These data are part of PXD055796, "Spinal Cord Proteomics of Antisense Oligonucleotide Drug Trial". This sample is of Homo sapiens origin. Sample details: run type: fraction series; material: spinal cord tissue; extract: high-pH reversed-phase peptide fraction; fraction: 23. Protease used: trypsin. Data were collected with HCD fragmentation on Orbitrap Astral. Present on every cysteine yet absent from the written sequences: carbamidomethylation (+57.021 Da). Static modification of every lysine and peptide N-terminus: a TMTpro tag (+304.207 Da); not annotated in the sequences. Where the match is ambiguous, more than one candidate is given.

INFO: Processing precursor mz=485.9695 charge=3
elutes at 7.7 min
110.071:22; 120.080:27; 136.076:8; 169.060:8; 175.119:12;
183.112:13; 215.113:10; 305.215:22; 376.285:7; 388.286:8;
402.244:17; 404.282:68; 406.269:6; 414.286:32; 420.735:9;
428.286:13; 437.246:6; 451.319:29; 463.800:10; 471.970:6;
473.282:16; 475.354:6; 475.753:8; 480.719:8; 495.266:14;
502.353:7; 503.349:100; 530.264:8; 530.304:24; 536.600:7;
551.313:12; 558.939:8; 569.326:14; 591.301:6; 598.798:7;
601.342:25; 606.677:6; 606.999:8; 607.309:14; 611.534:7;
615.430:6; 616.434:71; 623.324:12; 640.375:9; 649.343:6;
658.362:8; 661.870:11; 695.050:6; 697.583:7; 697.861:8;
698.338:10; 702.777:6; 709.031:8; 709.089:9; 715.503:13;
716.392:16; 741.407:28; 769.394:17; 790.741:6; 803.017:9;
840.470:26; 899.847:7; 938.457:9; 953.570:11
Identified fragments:
* 175.119 = y1
* 183.112 = int. VT(-h2o)
* 215.113 = y2-NH3
* 305.215 = intact tag
* 376.285 = a1
* 402.244 = y4
* 404.282 = b1
* 420.735 = y10++
* 473.282 = y5
* 475.354 = a2
* 503.349 = b2
* 530.304 = y6
* 601.342 = y7
* 616.434 = b3
* 658.362 = y8
* 715.503 = b4
* 741.407 = y9
* 840.470 = y10
Ranking:
#1 VVLVT(-h2o)GAGAGLGR (highly likely)
PTMs: dehydration on T5
Theoretical neutral mass: 1454.8894 Da
Error: -1.9 ppm
Explained intensity: 50%
Cleavages seen: 10 of 12
Protein: Peroxisomal multifunctional enzyme type 2 (HSD17B4, P51659)
Location: 11-23
Taxon: Homo sapiens